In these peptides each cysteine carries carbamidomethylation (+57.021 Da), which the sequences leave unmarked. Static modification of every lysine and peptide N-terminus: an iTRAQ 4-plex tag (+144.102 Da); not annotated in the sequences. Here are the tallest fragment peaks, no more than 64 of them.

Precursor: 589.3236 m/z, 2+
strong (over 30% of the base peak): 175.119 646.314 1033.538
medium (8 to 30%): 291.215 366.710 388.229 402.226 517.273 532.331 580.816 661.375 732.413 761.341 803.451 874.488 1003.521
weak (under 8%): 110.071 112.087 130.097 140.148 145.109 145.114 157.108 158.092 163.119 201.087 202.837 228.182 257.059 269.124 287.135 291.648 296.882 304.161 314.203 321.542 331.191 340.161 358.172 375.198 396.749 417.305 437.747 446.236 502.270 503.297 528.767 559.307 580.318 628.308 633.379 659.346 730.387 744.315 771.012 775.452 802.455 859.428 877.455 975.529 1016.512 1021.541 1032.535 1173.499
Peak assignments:
112.087,R-NH3 immonium
145.109,cleaved tag
157.108,y1-H2O
158.092,y1-NH3
175.119,y1
201.087,EA internal
287.135,y2-NH3
304.161,y2
358.172,y3-NH3
366.710,b4++
375.198,y3
402.226,b5++
417.305,b1
437.747,b6++
446.236,y4
502.270,b7++
517.273,y5
532.331,b2
580.318,p-H2O++
580.816,p-NH3++
628.308,y6-H2O
633.379,a3
646.314,y6
661.375,b3
732.413,b4
744.315,y7-NH3
761.341,y7
775.452,a5
803.451,b5
874.488,b6
975.529,a7
1003.521,b7
Likeliest peptide: KDEAAAER
Confidence in the match: 0.99
PTMs: only the fixed ones | Formula: C43[13C]6H84N14[15N]2O17 | Calculated monoisotopic mass: 1176.6342 Da | Precursor error: -1.3 ppm | Bond coverage: 7 of 7 | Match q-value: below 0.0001 | Source protein: Solute carrier family 2, facilitated glucose transporter member 5 (Slc2a5, Q9WV38) | Taxon: Mus musculus | Measured neutral mass: 1176.633 Da

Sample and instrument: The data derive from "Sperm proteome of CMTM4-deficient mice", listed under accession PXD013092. The material is from Mus musculus. Sample conditions: material: sperm; itraq mix: Cmtm4 knockout and wild type. Digestion: trypsin. Instrument for these spectra: Q Exactive.